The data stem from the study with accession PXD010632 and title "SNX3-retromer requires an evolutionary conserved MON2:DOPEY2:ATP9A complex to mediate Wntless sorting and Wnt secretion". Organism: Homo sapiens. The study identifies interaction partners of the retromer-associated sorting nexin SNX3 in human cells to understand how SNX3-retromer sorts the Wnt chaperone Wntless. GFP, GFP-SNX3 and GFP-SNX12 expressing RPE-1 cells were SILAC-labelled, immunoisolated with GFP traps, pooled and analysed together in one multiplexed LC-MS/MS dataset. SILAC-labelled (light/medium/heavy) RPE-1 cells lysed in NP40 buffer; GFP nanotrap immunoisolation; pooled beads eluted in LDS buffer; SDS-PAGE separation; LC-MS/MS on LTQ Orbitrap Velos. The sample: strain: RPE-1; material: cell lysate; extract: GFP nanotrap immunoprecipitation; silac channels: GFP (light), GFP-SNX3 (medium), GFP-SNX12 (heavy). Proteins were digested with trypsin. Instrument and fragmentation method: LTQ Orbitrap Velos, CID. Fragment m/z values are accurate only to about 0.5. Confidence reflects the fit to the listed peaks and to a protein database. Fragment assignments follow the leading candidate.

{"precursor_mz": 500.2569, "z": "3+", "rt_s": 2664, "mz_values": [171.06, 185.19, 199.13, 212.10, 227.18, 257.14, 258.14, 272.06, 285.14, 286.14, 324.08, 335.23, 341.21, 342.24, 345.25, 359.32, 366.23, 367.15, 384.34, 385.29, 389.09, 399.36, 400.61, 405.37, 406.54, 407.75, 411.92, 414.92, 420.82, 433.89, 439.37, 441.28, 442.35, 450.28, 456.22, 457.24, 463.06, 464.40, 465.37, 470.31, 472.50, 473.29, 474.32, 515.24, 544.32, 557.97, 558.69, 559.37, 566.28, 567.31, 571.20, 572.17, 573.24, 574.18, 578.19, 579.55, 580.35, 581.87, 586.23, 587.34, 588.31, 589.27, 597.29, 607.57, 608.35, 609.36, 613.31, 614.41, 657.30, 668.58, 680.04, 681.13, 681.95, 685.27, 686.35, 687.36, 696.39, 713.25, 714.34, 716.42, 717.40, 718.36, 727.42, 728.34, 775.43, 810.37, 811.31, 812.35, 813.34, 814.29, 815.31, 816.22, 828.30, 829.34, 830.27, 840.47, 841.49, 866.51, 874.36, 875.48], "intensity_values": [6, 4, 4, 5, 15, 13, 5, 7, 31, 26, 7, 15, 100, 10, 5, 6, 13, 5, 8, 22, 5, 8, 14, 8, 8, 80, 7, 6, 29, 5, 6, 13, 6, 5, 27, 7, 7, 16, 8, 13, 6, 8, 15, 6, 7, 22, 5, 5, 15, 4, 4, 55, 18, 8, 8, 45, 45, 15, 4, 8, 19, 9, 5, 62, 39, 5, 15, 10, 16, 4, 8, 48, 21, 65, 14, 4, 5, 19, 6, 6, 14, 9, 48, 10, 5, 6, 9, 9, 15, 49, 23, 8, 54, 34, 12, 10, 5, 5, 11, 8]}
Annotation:
341.21,y2
407.75,y6 2+
685.27,b6
607.57,y10 2+
572.17,b5
814.29,y6
681.13,y11 2+
579.55,b10 2+
285.14,b2
456.22,y3 or b8 2+
815.31,y6 iso1
588.31,y4
573.24,b5 iso1
464.40,y7 2+
717.40,y5
686.35,b6 iso1
441.28,b4
257.14,a2
366.23,b3-H2O
589.27,y4 iso1
384.34,b3
Peptide matches:
- HFVGMLPEK(+4)DC(cam)R(+6)	very high
Modifications: a SILAC label on K9, carbamidomethylation on C11 and a heavy SILAC label on R12 | Elemental formula: C58[13C]6H97[2H]4N19O18S2 | Monoisotopic mass: 1497.7466 Da | Precursor mass error: +1.5 ppm | Intensity explained: 45% | Cleavages seen: 9 of 11 | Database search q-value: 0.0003 | Source protein: Destrin (DSTN, P60981) | Protein positions: 70-81 | Measured neutral mass: 1497.749 Da | Order not shown by the fragments: K9-D10, C11-R12